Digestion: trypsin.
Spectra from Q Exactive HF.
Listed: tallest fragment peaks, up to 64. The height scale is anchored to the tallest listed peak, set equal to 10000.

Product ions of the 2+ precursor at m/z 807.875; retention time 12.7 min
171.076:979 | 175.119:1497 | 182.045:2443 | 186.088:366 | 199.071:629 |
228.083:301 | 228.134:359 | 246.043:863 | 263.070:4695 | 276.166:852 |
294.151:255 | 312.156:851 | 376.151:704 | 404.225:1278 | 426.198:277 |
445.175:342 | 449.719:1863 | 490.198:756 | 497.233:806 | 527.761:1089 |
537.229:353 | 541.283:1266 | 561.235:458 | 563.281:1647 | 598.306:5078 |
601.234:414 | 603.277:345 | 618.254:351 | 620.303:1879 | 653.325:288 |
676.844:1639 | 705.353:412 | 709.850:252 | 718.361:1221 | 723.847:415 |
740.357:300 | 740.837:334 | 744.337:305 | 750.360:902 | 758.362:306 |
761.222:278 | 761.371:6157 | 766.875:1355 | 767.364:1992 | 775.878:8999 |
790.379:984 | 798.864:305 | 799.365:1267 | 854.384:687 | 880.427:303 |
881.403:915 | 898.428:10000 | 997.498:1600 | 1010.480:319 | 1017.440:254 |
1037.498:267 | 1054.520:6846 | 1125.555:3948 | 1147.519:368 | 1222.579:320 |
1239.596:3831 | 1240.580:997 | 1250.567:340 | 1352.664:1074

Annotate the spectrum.
  175.119 y1+
  276.166 y2+
  404.225 y3+
  541.283 y4+
  598.306 y5+
  761.371 y6+
  898.428 y7+
  449.719 y7++
  997.498 y8+
  1054.520 y9+
  527.761 y9++
  1125.555 y10+
  563.281 y10++
  1239.596 y11+
  620.303 y11++
  676.844 y12++
  750.360 y13++
  263.070 b2+
  376.151 b3+
  490.198 b4+
  561.235 b5+
  618.254 b6+
  854.384 b8+
  1017.440 b9+
  744.337 y6-NH3+
  881.403 y7-NH3+
  1037.498 y9-NH3+
  1222.579 y11-NH3+
  718.361 y13-CH4SO++
  199.071 b2-CH4SO+
  312.156 b3-CH4SO+
  426.198 b4-CH4SO+
  497.233 b5-CH4SO+
  601.234 b6-NH3+
  653.325 b7-CH4SO+
  775.878 precursor-CH4SO++
  798.864 precursor-H2O++
  799.365 precursor-NH3++
  186.088 int. NA
  228.134 int. LN

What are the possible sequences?
DM(ox)LNAGVHYGHQTR
Reliability: 0.99

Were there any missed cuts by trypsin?
None were missed.

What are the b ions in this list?
b2, b3, b4, b5, b6, b8 and b9.

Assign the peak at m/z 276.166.
m/z 276.166 is y2+: the last 2 residues (TR), charge 1+.

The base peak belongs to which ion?
The ion observed at m/z 898.428 is y7+. It represents the last 7 residues (HYGHQTR), charge 1+.